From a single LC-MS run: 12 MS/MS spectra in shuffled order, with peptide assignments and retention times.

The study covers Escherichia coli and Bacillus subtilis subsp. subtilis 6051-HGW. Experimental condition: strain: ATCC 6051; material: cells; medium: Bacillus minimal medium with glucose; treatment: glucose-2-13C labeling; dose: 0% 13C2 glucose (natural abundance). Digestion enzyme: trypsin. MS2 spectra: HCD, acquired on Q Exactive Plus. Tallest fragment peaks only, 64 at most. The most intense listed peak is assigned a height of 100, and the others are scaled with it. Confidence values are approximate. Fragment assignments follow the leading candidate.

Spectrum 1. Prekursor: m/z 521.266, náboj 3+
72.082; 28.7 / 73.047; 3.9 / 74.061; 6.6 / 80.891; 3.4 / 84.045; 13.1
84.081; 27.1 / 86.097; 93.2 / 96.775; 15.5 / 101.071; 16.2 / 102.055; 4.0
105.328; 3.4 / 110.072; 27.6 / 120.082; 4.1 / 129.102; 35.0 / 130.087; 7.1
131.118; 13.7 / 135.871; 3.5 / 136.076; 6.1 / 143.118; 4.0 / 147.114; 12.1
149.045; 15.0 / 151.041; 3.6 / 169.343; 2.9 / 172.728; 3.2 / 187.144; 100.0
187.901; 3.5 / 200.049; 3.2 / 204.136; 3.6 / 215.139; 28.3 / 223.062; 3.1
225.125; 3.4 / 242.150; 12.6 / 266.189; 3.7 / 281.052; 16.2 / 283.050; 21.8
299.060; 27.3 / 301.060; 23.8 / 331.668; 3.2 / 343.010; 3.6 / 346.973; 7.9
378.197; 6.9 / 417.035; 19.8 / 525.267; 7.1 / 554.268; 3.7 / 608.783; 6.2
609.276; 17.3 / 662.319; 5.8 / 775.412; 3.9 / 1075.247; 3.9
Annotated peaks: 147.11 y1 | 74.06 y1²⁺ | 204.14 y2 | 378.20 y4 | 525.27 y5 | 662.32 y6 | 331.67 y6²⁺ | 775.41 y7 | 215.14 b2 | 129.10 y1-H2O | 130.09 y1-NH3 | 608.78 y11-H2O²⁺ | 609.28 y11-NH3²⁺ | 187.14 a2 | 242.15 int. LQ | 84.05 imm. Q-NH3 | 84.08 imm. K-NH3 | 86.10 imm. L/I | 101.07 imm. Q | 110.07 imm. H | 120.08 imm. F
Sequence: TLLQDTDLHFSSGK
Probability: 99%
Lower-ranked matches: none in contention
Recorded at 69.9 min

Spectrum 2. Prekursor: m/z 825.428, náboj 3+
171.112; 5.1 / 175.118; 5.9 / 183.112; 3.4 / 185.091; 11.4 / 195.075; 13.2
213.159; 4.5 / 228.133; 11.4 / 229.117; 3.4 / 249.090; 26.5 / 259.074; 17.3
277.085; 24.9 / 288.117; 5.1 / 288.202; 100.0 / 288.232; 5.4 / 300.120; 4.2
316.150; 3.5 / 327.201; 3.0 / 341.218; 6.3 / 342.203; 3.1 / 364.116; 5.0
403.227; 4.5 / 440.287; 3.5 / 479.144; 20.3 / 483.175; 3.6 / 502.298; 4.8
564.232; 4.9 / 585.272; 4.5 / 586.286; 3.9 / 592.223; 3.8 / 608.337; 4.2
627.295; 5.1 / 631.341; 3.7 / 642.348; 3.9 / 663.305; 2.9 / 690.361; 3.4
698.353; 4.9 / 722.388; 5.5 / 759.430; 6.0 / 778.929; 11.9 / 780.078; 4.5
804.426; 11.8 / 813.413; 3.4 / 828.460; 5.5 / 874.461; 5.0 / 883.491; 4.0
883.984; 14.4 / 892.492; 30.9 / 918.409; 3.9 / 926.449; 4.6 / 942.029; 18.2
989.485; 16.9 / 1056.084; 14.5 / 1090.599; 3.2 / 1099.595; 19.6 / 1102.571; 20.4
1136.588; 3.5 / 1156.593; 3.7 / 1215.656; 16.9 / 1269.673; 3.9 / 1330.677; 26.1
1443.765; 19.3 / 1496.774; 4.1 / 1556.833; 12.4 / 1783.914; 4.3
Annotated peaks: 175.12 y1 | 288.20 y2 | 403.23 y3 | 502.30 y4 | 631.34 y5 | 759.43 y6 | 874.46 y7 | 989.49 y8 | 1102.57 y9 | 1215.66 y10 | 608.34 y10²⁺ | 1330.68 y11 | 1443.77 y12 | 722.39 y12²⁺ | 1556.83 y13 | 778.93 y13²⁺ | 828.46 y14²⁺ | 892.49 y15²⁺ | 942.03 y16²⁺ | 1056.08 y18²⁺ | 1099.60 y19²⁺ | 277.09 b2 | 364.12 b3 | 479.14 b4 | 592.22 b5 | 918.41 b8 | 883.49 y15-H2O²⁺ | 883.98 y15-NH3²⁺ | 1090.60 y19-H2O²⁺ | 259.07 b2-H2O | 300.12 b3-CH4SO | 627.30 b6-CH4SO | 249.09 a2 | 564.23 a5 | 213.16 int. LV | 228.13 int. VQ | 229.12 int. DL | 316.15 int. SDL | 327.20 int. VQV | 341.22 int. LVQ | 342.20 int. LLD | 440.29 int. LVQV
Sequence: M[Oxidation]ESDLVQVLLDLLDDKEVDLR
Probability: 99%
Lower-ranked matches: none in contention
Recorded at 122.9 min

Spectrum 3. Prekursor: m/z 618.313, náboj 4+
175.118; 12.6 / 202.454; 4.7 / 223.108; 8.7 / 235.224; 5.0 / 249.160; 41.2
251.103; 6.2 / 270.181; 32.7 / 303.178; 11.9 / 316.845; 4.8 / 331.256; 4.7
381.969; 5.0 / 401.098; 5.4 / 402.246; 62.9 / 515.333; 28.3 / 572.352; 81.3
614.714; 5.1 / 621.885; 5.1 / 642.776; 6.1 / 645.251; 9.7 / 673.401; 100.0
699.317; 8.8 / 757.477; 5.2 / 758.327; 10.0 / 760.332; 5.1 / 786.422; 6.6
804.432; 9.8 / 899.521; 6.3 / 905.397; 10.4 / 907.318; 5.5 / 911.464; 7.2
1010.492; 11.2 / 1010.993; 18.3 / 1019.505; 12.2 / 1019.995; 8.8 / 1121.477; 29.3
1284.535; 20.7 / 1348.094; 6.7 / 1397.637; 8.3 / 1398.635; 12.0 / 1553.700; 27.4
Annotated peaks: 175.12 y1 | 303.18 y2 | 402.25 y3 | 515.33 y4 | 572.35 y5 | 673.40 y6 | 804.43 y7 | 911.46 y15²⁺ | 1019.51 y17²⁺ | 270.18 b3 | 1553.70 b13 | 786.42 y7-H2O | 899.52 y8-H2O | 1010.49 y17-H2O²⁺ | 1010.99 y17-NH3²⁺ | 223.11 int. YS-CO | 251.10 int. YS
Sequence: GVIYSEFIDREEDIMTGIVQR
Probability: 99%
Lower-ranked matches: none in contention
Recorded at 104.7 min

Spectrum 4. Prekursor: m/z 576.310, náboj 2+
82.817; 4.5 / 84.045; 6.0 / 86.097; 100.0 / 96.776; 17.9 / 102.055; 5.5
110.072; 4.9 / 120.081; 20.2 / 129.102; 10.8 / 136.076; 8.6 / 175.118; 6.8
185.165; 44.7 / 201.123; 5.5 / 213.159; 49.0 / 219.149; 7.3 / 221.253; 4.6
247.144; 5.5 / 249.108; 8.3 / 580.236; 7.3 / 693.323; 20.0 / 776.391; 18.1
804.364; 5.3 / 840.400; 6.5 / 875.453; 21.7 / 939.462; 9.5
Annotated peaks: 175.12 y1 | 580.24 y4 | 693.32 y5 | 840.40 y6 | 939.46 y7 | 213.16 b2 | 776.39 y6-CH4SO | 185.17 a2 | 219.15 int. VF-CO | 247.14 int. VF | 84.05 imm. E-H2O | 86.10 imm. L/I | 102.06 imm. E | 120.08 imm. F
Sequence: IVVFIEEM[Oxidation]R
Probability: 99%
Lower-ranked matches: none in contention
Recorded at 76.0 min

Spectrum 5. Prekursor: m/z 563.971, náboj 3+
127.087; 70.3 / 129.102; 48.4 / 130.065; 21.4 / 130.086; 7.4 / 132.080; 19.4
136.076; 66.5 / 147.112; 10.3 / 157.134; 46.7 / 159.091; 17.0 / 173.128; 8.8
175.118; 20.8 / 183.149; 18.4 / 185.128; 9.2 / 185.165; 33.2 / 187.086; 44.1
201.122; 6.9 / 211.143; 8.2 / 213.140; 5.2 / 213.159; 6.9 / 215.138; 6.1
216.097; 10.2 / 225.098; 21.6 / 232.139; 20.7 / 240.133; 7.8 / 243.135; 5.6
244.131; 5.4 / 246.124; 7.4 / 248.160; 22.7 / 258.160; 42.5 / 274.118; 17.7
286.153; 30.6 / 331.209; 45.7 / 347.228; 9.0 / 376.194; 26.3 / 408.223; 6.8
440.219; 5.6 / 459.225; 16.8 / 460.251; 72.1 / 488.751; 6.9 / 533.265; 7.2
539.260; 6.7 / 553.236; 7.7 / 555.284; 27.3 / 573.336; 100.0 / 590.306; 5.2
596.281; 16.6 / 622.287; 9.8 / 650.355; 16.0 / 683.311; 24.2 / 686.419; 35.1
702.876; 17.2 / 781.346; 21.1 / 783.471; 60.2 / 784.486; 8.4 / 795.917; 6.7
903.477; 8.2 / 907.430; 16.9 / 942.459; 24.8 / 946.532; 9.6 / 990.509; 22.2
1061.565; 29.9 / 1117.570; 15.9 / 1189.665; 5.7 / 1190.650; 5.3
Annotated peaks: 175.12 y1 | 232.14 y2 | 331.21 y3 | 460.25 y4 | 573.34 y5 | 686.42 y6 | 783.47 y7 | 946.53 y8 | 1061.57 y9 | 1189.67 y10 | 702.88 y12²⁺ | 795.92 y13²⁺ | 286.15 b2 | 907.43 b7 | 1117.57 b9 | 650.36 y11-H2O²⁺ | 258.16 a2 | 183.15 int. PL-CO | 211.14 int. PL | 215.14 int. IE-CO | 216.10 int. SQ | 243.14 int. IE | 244.13 int. KD | 246.12 int. WS-CO | 274.12 int. WS | 136.08 imm. Y | 159.09 imm. W
Sequence: VWSQKDYPLIEVGR
Probability: 99%
Lower-ranked matches: none in contention
Recorded at 74.4 min

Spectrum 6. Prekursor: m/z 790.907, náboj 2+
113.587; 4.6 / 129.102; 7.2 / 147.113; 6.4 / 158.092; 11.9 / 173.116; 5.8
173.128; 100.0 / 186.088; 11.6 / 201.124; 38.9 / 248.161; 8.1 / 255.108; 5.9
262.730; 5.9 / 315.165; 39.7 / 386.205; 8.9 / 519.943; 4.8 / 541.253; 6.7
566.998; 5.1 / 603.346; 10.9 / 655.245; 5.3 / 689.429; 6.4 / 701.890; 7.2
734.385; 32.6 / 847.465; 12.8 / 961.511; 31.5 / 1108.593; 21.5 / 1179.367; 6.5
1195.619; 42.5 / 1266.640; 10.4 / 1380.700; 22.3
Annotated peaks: 147.11 y1 | 248.16 y2 | 603.35 y5 | 734.39 y6 | 847.47 y7 | 961.51 y8 | 1108.59 y9 | 1195.62 y10 | 1266.64 y11 | 1380.70 y12 | 201.12 b2 | 315.17 b3 | 386.21 b4 | 129.10 y1-H2O | 173.13 a2 | 158.09 int. NA-CO | 186.09 int. NA
Sequence: TVNASFNIMNQLTK
Probability: 99%
Lower-ranked matches: none in contention
Recorded at 86.5 min

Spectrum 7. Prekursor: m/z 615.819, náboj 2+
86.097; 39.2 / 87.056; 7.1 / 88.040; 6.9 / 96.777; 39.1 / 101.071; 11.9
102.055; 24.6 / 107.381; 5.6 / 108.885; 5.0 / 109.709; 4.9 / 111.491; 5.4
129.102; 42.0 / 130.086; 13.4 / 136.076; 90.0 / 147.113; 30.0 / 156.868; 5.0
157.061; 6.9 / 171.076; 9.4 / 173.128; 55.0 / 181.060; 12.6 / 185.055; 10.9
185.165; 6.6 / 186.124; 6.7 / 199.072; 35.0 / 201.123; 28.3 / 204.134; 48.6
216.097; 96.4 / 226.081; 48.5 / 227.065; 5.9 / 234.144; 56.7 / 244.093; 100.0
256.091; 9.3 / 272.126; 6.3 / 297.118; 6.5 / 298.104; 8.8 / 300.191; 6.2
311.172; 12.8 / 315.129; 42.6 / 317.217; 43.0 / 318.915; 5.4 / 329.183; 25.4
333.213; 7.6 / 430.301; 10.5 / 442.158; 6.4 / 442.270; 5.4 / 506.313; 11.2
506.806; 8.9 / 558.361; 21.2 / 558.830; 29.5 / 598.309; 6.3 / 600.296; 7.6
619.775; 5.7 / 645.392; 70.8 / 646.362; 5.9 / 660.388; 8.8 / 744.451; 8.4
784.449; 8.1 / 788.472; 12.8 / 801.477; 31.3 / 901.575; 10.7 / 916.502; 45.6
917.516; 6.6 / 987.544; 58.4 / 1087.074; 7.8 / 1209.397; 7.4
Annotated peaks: 147.11 y1 | 204.13 y2 | 317.22 y3 | 430.30 y4 | 558.36 y6 | 645.39 y7 | 744.45 y8 | 801.48 y9 | 916.50 y10 | 987.54 y11 | 244.09 b2 | 315.13 b3 | 129.10 y1-H2O | 130.09 y1-NH3 | 186.12 y2-H2O | 300.19 y3-NH3 | 784.45 y9-NH3 | 226.08 b2-H2O | 227.07 b2-NH3 | 297.12 b3-H2O | 298.10 b3-NH3 | 87.06 a1 | 216.10 a2 | 86.10 imm. L/I | 88.04 imm. D | 102.06 imm. E
Sequence: NEADGVSGAIIGK
Probability: 99%
Lower-ranked matches: none in contention
Likely co-fragmented peptide: LSQLKDVLVSK, 2+, precursor 615.38. Ions: 201.12 b2 | 234.14 y2 | 329.18 b3 | 333.21 y3 | 660.39 y6 | 901.58 y8
Recorded at 59.1 min

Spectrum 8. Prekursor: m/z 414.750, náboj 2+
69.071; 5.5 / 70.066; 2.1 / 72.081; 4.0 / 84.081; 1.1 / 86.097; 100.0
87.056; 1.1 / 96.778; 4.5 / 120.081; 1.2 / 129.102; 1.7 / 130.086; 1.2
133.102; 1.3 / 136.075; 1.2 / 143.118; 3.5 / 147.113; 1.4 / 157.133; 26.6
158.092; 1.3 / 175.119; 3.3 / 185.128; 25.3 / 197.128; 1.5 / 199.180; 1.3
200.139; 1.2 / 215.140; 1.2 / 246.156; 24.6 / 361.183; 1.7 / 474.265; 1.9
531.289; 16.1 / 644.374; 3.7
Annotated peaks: 175.12 y1 | 246.16 y2 | 361.18 y3 | 474.27 y4 | 531.29 y5 | 644.37 y6 | 185.13 b2 | 158.09 y1-NH3 | 157.13 a2 | 86.10 imm. L/I
Sequence: IAIGLDAR
Probability: 99%
Lower-ranked matches: none in contention
Recorded at 62.0 min

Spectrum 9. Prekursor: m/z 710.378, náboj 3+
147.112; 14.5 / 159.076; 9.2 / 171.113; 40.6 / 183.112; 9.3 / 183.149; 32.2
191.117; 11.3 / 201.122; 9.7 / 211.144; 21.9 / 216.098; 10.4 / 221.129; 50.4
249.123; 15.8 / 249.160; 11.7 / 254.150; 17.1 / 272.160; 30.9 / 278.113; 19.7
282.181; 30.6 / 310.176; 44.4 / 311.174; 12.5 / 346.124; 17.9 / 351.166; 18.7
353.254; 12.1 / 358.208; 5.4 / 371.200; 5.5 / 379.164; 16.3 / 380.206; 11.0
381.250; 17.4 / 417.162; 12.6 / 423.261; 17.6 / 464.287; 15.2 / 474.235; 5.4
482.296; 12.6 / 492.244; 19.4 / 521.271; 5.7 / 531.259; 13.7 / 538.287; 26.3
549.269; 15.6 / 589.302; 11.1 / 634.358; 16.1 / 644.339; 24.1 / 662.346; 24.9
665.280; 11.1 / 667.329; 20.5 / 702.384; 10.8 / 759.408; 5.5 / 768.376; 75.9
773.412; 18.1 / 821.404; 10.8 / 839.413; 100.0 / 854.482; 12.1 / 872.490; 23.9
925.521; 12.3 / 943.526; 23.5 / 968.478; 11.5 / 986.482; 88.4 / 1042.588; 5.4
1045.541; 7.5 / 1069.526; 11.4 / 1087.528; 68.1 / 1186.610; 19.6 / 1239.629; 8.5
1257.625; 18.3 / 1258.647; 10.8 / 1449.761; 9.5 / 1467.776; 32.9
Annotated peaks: 147.11 y1 | 310.18 y2 | 423.26 y3 | 538.29 y4 | 667.33 y5 | 768.38 y6 | 839.41 y7 | 986.48 y8 | 1087.53 y9 | 1186.61 y10 | 1257.63 y11 | 1467.78 y13 | 171.11 b2 | 272.16 b3 | 549.27 b6 | 662.35 b7 | 759.41 b8 | 872.49 b9 | 943.53 b10 | 1042.59 b11 | 821.40 y7-H2O | 968.48 y8-H2O | 1069.53 y9-H2O | 1239.63 y11-H2O | 1449.76 y13-H2O | 254.15 b3-H2O | 311.17 b4-H2O | 531.26 b6-H2O | 644.34 b7-H2O | 854.48 b9-H2O | 925.52 b10-H2O | 521.27 a6 | 634.36 a7 | 159.08 int. TG | 183.11 int. VT-H2O | 183.15 int. LP-CO | 201.12 int. VT | 211.14 int. LP | 216.10 int. TGG | 221.13 int. TF-CO | 249.12 int. TF | 278.11 int. GGY | 282.18 int. PIA | 346.12 int. TED | 379.16 int. TGGY | 381.25 int. PIAV | 417.16 int. ATED | 482.30 int. PIAVT
Sequence: GITGGYLPIAVTFATEDIYK
Probability: 98%
Lower-ranked matches: none in contention
Recorded at 115.2 min

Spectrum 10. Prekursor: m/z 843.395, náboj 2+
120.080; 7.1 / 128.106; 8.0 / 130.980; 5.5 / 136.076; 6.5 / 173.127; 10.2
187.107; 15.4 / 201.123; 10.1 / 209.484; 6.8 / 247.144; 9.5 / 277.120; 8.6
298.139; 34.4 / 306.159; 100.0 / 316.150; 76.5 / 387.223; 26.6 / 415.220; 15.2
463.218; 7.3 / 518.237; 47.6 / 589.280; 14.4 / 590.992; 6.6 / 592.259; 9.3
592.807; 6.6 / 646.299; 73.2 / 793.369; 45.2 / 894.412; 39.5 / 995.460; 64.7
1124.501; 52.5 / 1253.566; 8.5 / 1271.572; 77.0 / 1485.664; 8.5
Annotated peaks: 306.16 y2 | 518.24 y4 | 589.28 y5 | 646.30 y6 | 793.37 y7 | 894.41 y8 | 995.46 y9 | 1124.50 y10 | 1271.57 y11 | 1485.66 y13 | 201.12 b2 | 316.15 b3 | 415.22 b4 | 1253.57 y11-H2O | 298.14 b3-H2O | 173.13 a2 | 387.22 a4 | 247.14 int. VF | 277.12 int. FE | 463.22 int. TDVF | 120.08 imm. F
Sequence: VTDVFETTFGAPDMR
Probability: 99%
Lower-ranked matches: none in contention
Recorded at 91.0 min

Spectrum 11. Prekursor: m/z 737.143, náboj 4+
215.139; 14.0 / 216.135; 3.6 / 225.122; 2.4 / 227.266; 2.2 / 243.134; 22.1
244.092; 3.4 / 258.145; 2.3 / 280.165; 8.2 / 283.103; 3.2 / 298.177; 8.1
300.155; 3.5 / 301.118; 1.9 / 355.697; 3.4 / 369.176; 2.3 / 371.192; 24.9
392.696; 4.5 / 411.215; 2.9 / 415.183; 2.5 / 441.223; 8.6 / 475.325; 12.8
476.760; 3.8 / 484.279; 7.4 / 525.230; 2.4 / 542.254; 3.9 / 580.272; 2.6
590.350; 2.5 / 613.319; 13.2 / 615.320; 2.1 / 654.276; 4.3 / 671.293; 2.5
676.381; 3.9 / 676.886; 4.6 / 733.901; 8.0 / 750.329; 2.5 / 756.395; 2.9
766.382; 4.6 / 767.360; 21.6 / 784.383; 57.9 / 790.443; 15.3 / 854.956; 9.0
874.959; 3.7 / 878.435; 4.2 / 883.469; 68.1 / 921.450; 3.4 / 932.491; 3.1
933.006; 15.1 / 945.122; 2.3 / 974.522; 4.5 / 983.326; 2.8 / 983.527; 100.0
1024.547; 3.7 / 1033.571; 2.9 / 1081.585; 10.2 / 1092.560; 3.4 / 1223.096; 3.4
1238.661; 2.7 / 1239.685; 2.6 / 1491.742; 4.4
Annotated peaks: 475.33 y4 | 590.35 y5 | 1024.55 y8 | 1238.66 y10 | 676.38 y11²⁺ | 733.90 y12²⁺ | 790.44 y13²⁺ | 854.96 y14²⁺ | 883.47 y15²⁺ | 933.01 y16²⁺ | 983.53 y17²⁺ | 1081.59 y19²⁺ | 243.13 b2 | 371.19 b3 | 484.28 b4 | 613.32 b5 | 784.38 b7 | 874.96 y15-NH3²⁺ | 974.52 y17-H2O²⁺ | 225.12 b2-H2O | 766.38 b7-H2O | 767.36 b7-NH3 | 215.14 a2 | 216.14 int. SK | 258.15 int. TVG | 280.17 int. PVT-H2O | 298.18 int. PVT | 300.16 int. IEG | 415.18 int. GEID | 676.89 y11²⁺ isotope
Sequence: IEQIEGNPVTVGEIDITLYRDDLSKK
Probability: 99%
Lower-ranked matches: none in contention
Recorded at 90.9 min

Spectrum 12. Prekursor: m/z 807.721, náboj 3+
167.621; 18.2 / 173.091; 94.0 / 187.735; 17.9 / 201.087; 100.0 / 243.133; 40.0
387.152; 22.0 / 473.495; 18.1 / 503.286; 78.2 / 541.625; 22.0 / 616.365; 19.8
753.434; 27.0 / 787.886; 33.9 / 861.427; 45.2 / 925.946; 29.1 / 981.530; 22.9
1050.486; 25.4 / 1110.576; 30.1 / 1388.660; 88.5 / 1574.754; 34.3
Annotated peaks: 503.29 y4 | 616.37 y5 | 753.43 y6 | 981.53 y8 | 1110.58 y9 | 1388.66 y11 | 1574.75 y13 | 787.89 y13²⁺ | 861.43 y14²⁺ | 925.95 y15²⁺ | 201.09 b2 | 387.15 b4 | 173.09 a2 | 243.13 int. LE
Sequence: AEEGALEFSVDYEDIHLNIEK
Probability: 99%
Lower-ranked matches: none in contention
Recorded at 96.0 min